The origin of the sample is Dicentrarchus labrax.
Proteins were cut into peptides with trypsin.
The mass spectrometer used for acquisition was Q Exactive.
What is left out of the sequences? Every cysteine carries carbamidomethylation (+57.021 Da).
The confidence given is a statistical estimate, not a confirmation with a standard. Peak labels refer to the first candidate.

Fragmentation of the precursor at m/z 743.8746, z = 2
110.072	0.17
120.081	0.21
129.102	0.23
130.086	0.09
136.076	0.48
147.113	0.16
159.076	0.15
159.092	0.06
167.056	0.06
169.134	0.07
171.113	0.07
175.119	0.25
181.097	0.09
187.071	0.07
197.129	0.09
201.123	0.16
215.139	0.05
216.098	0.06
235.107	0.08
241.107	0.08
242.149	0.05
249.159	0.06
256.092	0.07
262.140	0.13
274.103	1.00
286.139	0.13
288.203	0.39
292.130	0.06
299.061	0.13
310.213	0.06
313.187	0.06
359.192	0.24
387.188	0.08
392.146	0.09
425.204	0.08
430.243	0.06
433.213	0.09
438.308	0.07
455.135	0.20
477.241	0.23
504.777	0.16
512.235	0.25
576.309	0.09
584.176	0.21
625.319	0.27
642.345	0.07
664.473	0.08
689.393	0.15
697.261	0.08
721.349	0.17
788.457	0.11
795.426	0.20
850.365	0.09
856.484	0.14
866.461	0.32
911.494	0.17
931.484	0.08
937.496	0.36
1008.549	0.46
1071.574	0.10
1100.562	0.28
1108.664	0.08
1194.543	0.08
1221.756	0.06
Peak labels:
m/z 147.113: y1
m/z 262.140: y2
m/z 425.204: y3
m/z 512.235: y4
m/z 625.319: y5
m/z 795.426: y7
m/z 866.461: y8
m/z 937.496: y9
m/z 1100.562: y10
m/z 159.076: b2
m/z 274.103: b3
m/z 387.188: b4
m/z 129.102: y1-H2O
m/z 130.086: y1-NH3
m/z 256.092: b3-H2O
m/z 359.192: a4
m/z 242.149: int AGI
m/z 286.139: int GDI
m/z 313.187: int AAGI
m/z 136.076: Y immonium
First choice: TGDIYAAGILSYDK
Assignment confidence: confident
Modified residues: none
Molecular formula: C67H103N15O23
Error: -0.3 ppm
Explained intensity: 46%
Bond coverage: 11 of 13
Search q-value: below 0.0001
Source protein: Haptoglobin (hp, A0A1Z1ED57)
Residues: 259-272
Protein's organism: Dicentrarchus labrax
Residues whose order the peaks leave open: T1-G2, G8-I9